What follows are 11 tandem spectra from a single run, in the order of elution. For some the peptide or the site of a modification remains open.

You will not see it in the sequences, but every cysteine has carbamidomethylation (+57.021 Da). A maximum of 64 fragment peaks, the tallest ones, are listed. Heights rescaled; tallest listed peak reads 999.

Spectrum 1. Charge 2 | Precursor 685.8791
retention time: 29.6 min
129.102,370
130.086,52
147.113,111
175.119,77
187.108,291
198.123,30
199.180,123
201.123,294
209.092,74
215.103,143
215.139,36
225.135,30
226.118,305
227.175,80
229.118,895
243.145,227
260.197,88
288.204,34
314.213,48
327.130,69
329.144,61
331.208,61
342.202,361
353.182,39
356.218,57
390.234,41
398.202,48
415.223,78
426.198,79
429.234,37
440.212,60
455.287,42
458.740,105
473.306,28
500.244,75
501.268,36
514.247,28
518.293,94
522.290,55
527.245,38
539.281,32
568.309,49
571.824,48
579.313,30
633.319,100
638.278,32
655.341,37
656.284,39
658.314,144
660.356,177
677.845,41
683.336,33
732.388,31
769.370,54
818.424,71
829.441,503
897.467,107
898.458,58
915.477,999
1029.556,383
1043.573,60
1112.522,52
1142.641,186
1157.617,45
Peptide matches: {"VEIISPVN[+0.9840]QKDK": "fairly high"}
Modified residues: deamidation on N8
Precursor mass error: -1.2 ppm
Explained intensity: 57%
Bond coverage: 9 of 11
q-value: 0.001
Residues whose order the peaks leave open: V1-E2, K10-D11
Peak labels: 129.102: y(1)-H2O+, 130.086: y(1)-NH3+, 147.113: y(1)+, 187.108: internal-VN[+0.9840]-CO, 199.180: internal-II-CO, 201.123: a(2)+, 215.103: internal-VN[+0.9840], 227.175: internal-II, 229.118: b(2)+, 342.202: b(3)+, 356.218: internal-EII, 390.234: y(3)+, 415.223: y(7)++, 440.212: internal-PVN[+0.9840]Q, 455.287: b(4)+, 458.740: y(8)++, 501.268: y(4)-NH3+, 518.293: y(4)+, 568.309: internal-PVN[+0.9840]QK, 571.824: y(10)++, 633.319: y(5)+, 683.336: internal-PVN[+0.9840]QKD, 732.388: y(6)+, 829.441: y(7)+, 898.458: y(8)-H2O+, 1029.556: y(9)+, 1142.641: y(10)+

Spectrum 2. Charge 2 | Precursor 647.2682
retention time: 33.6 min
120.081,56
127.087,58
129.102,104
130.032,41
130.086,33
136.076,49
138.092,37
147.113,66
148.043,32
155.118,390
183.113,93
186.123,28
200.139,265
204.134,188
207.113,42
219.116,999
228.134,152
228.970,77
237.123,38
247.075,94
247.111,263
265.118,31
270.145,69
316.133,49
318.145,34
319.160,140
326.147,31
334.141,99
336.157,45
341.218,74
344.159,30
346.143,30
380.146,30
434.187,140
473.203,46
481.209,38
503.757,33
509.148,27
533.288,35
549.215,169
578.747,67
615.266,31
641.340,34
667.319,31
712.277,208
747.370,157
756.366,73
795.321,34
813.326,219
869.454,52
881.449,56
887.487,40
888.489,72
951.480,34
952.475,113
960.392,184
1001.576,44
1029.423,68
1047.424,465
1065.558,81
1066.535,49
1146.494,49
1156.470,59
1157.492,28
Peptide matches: {"M[+15.9949]VSFTYDDN[+0.9840]GK": "high"}
Modified residues: oxidation on M1 and deamidation on N9
Precursor mass error: -1.0 ppm
Explained intensity: 62%
Bond coverage: 10 of 10
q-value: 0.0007
Residues whose order the peaks leave open: none
Peak labels: 120.081: immonium F, 129.102: y(1)-H2O+, 130.086: y(1)-NH3+, 136.076: immonium Y, 147.113: y(1)+, 183.113: b(2)-CH4SO+, 186.123: y(2)-H2O+, 204.134: y(2)+, 219.116: a(2)+, 237.123: internal-TY-CO, 247.111: b(2)+, 265.118: internal-TY, 270.145: b(3)-CH4SO+, 316.133: b(3)-H2O+, 318.145: internal-SFT-H2O, 319.160: y(3)+, 334.141: b(3)+, 336.157: internal-SFT, 380.146: internal-TYD, 434.187: y(4)+, 481.209: b(4)+, 509.148: internal-YDDN[+0.9840], 549.215: y(5)+, 615.266: precursor-CH4SO++, 712.277: y(6)+, 795.321: y(7)-H2O+, 813.326: y(7)+, 960.392: y(8)+, 1029.423: y(9)-H2O+, 1047.424: y(9)+, 1146.494: y(10)+

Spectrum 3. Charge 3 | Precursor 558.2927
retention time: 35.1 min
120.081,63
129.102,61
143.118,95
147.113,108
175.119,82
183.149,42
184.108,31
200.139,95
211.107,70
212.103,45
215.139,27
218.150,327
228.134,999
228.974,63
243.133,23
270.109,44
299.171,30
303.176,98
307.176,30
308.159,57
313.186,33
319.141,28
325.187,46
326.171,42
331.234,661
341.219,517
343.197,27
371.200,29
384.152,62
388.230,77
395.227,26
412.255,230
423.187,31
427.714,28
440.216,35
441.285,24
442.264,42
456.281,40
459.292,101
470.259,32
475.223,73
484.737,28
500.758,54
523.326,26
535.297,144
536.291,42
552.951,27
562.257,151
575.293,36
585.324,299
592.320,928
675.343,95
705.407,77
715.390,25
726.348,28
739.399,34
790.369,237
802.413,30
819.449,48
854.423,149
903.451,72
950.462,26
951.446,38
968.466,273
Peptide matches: {"LEK[+14.0157]AEPGDNIGFNVR": "medium", "LEKAE[+14.0157]PGDNIGFNVR": "very low"}
Peak labels under the best match: 120.081: immonium F, 175.119: y(1)+, 215.139: a(2)+, 243.133: b(2)+, 270.109: internal-PGD, 319.141: internal-GFN, 325.187: internal-EK[+14.0157]A-H2O, 343.197: internal-EK[+14.0157]A, 371.200: y(3)-NH3+, 384.152: internal-PGDN, 388.230: y(3)+, 427.714: b(8)++, 456.281: b(4)+, 484.737: b(9)++, 535.297: y(4)+, 575.293: y(5)-NH3+, 585.324: b(5)+, 592.320: y(5)+, 705.407: y(6)+, 739.399: b(7)+, 802.413: y(7)-NH3+, 819.449: y(7)+, 854.423: b(8)+, 950.462: b(9)-H2O+, 951.446: b(9)-NH3+, 968.466: b(9)+

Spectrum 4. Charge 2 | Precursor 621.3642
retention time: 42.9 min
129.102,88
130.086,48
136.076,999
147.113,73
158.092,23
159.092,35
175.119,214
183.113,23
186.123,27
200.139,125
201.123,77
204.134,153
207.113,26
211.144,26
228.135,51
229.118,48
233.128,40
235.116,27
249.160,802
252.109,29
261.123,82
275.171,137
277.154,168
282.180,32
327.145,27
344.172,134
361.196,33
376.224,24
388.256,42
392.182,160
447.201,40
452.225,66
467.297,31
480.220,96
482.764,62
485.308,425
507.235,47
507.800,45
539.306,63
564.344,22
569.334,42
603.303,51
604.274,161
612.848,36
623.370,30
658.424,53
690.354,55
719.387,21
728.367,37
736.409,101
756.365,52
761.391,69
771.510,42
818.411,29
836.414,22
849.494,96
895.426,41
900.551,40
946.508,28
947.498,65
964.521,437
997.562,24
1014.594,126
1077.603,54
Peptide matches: {"NLNEILEK[+14.0157]VR": "very low", "NLNEILE[+14.0157]KVR": "very low"}
Peak labels under the best match: 158.092: y(1)-NH3+, 175.119: y(1)+, 200.139: a(2)+, 228.135: b(2)+, 507.800: y(8)++, 564.344: y(9)++, 612.848: precursor-NH3++, 658.424: y(5)+, 771.510: y(6)+, 900.551: y(7)+, 997.562: y(8)-NH3+, 1014.594: y(8)+

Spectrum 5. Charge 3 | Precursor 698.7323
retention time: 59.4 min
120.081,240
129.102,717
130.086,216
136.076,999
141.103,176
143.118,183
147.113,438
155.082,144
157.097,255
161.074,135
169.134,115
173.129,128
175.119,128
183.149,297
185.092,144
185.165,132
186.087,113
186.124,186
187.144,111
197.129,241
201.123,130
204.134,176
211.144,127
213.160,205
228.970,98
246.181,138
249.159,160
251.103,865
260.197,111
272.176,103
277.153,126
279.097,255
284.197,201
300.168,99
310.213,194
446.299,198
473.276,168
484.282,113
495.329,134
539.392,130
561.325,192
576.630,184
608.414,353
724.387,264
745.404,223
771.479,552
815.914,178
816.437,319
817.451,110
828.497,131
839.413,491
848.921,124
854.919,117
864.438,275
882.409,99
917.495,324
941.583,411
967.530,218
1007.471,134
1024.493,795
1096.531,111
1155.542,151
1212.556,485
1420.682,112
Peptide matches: {"AK[+14.0157]LIVEGANGPLTADADAILK": "low"}
Peak labels: 129.102: y(1)-H2O+, 130.086: y(1)-NH3+, 147.113: y(1)+, 187.144: y(3)++, 197.129: b(2)-NH3+, 260.197: y(2)+, 310.213: b(3)-NH3+, 484.282: b(10)++, 539.392: b(5)+, 724.387: b(15)-NH3++, 745.404: y(7)+, 917.495: y(9)+

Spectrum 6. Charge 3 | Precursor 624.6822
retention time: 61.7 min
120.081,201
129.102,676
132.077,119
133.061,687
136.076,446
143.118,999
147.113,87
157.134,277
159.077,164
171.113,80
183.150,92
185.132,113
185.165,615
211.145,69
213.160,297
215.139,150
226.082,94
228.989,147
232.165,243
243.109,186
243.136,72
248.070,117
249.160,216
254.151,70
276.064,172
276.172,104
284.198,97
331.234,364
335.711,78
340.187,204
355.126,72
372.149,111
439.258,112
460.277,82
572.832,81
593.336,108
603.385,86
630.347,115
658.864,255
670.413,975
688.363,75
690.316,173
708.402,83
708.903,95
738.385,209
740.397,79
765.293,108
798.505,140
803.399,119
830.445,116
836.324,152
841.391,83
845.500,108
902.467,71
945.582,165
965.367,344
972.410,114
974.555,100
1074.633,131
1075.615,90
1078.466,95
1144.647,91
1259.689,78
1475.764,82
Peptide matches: {"IVAITDDGLEE[+14.0157]VLSK[+14.0157]NK": "medium", "IVAITDDGLE[+14.0157]EVLSK[+14.0157]NK": "very low"}
Peak labels under the best match: 129.102: y(1)-H2O+, 147.113: y(1)+, 185.165: a(2)+, 213.160: b(2)+, 284.198: b(3)+, 572.832: y(10)++, 603.385: y(5)+, 630.347: y(11)++, 738.385: y(13)++, 830.445: y(15)++, 974.555: y(8)+, 1259.689: y(11)+, 1475.764: y(13)+

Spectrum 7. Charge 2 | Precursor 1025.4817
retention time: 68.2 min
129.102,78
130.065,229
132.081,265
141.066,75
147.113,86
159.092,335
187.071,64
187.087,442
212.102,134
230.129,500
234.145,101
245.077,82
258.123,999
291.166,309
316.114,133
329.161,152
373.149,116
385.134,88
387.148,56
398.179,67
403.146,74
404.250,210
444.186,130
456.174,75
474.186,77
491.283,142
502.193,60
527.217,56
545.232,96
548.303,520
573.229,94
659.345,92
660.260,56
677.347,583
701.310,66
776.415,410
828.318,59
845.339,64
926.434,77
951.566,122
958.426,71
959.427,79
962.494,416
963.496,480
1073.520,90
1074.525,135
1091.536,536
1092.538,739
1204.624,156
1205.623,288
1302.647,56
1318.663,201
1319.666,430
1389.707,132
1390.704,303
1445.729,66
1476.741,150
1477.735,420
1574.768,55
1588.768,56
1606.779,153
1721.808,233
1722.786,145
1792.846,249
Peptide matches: {"AWADESANIEWVEGSLGSK via the M+1 peak": "high"}
Modified residues: none
Explained intensity: 77%
Bond coverage: 17 of 18
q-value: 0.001
Residues whose order the peaks leave open: A1-W2
Peak labels: 129.102: y(1)-H2O+, 147.113: y(1)+, 159.092: immonium W, 187.071: internal-AD, 230.129: a(2)+, 234.145: y(2)+, 245.077: internal-DE, 258.123: b(2)+, 291.166: y(3)+, 316.114: internal-ADE, 329.161: b(3)+, 373.149: internal-WAD, 403.146: internal-ADES, 404.250: y(4)+, 444.186: b(4)+, 491.283: y(5)+, 502.193: internal-WADE, 545.232: a(5)+, 548.303: y(6)+, 573.229: b(5)+, 660.260: b(6)+, 677.347: y(7)+, 776.415: y(8)+, 828.318: b(8)-NH3+, 845.339: b(8)+, 958.426: b(9)+, 959.427: b(9)+ isotope, 962.494: y(9)+, 963.496: y(9)+ isotope, 1073.520: y(10)-H2O+, 1074.525: y(10)-H2O+ isotope, 1091.536: y(10)+, 1092.538: y(10)+ isotope, 1204.624: y(11)+, 1205.623: y(11)+ isotope, 1318.663: y(12)+, 1319.666: y(12)+ isotope, 1389.707: y(13)+, 1390.704: y(13)+ isotope, 1476.741: y(14)+, 1477.735: y(14)+ isotope

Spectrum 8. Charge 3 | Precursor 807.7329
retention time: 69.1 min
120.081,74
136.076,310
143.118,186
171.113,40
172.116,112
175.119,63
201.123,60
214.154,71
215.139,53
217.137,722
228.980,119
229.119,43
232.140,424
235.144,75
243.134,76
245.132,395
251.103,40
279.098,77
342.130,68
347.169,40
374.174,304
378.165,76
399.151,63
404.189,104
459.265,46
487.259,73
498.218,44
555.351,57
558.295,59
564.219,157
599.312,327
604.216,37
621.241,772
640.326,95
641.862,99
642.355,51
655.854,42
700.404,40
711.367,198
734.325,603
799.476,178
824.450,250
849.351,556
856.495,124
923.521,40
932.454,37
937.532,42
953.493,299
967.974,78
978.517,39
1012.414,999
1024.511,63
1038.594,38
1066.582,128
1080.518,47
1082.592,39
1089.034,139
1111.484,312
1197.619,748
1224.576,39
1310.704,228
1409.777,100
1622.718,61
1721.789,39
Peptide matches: not identified

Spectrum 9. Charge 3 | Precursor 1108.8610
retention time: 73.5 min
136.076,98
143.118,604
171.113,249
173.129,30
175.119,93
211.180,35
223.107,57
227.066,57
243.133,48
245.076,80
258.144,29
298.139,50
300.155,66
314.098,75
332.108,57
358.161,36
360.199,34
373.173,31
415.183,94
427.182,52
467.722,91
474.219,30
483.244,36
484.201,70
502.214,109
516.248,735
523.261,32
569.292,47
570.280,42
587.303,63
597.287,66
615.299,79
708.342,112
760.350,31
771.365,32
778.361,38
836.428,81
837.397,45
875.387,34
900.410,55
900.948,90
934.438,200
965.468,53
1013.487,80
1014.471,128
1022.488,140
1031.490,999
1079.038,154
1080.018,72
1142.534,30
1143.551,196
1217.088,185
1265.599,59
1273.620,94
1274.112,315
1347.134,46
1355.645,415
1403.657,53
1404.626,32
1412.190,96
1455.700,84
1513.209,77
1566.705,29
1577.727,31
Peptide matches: none found

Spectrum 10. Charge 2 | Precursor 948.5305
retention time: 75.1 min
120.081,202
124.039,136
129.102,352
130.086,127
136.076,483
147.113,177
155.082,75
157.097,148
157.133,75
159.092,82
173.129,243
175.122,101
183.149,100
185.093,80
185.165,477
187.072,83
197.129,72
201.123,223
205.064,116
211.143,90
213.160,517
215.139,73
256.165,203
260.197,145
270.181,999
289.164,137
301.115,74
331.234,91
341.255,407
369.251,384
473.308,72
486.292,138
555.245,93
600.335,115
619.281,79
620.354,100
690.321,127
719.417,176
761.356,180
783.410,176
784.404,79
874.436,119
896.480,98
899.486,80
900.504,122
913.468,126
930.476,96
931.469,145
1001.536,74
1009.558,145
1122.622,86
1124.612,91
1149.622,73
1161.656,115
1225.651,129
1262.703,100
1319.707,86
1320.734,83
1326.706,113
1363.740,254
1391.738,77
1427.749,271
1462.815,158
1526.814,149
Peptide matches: {"VLGVVTTTDLLYM[+15.9949]AAALK via the M+1 peak": "high"}
Modified residues: oxidation on M13
Explained intensity: 64%
Bond coverage: 14 of 17
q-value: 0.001
Residues whose order the peaks leave open: V1-L2, D9-L10
Peak labels: 129.102: y(1)-H2O+, 130.086: y(1)-NH3+, 136.076: immonium Y, 147.113: y(1)+, 157.097: internal-GV, 173.129: internal-VT-CO, 185.165: a(2)+, 201.123: internal-VT, 213.160: b(2)+, 256.165: internal-GVV, 260.197: y(2)+, 270.181: b(3)+, 331.234: y(3)+, 341.255: a(4)+, 369.251: b(4)+, 473.308: y(5)+, 620.354: y(6)+, 783.410: y(7)+, 896.480: y(8)+, 1124.612: y(10)+, 1161.656: y(11)-CH4SO+, 1225.651: y(11)+, 1262.703: y(12)-CH4SO+, 1326.706: y(12)+, 1363.740: y(13)-CH4SO+, 1427.749: y(13)+, 1462.815: y(14)-CH4SO+, 1526.814: y(14)+

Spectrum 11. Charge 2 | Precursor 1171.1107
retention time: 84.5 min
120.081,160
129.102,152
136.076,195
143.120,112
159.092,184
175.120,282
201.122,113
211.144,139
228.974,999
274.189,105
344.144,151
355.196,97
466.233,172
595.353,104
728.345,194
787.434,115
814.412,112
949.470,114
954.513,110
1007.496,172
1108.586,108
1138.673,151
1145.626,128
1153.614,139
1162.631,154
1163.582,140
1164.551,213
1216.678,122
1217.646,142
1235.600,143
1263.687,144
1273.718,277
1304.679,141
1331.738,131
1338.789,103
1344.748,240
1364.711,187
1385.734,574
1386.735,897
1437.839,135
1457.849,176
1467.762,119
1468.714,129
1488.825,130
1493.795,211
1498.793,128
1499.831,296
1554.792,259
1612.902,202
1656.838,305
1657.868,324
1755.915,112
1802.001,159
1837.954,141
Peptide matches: {"TPGVETVYETTGDYDIIVIVR via the M+1 peak": "fairly high"}
Modified residues: none
Explained intensity: 19%
Bond coverage: 9 of 20
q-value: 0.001
Residues whose order the peaks leave open: T1-V4, E5-T6, E9-T10, D13-I19
Peak labels: 136.076: immonium Y, 175.120: y(1)+, 274.189: y(2)+, 355.196: b(4)+, 466.233: b(5)-H2O+, 1145.626: y(10)-NH3+, 1162.631: y(10)+, 1235.600: b(12)+, 1263.687: y(11)+, 1493.795: y(13)+, 1656.838: y(14)+, 1755.915: y(15)+

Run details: The sample: organism: Metallosphaera javensis; material: whole cells; treatment: none (host monoculture). Proteolysis: trypsin. The instrument in this experiment was Orbitrap Exploris 480; ions were fragmented by HCD.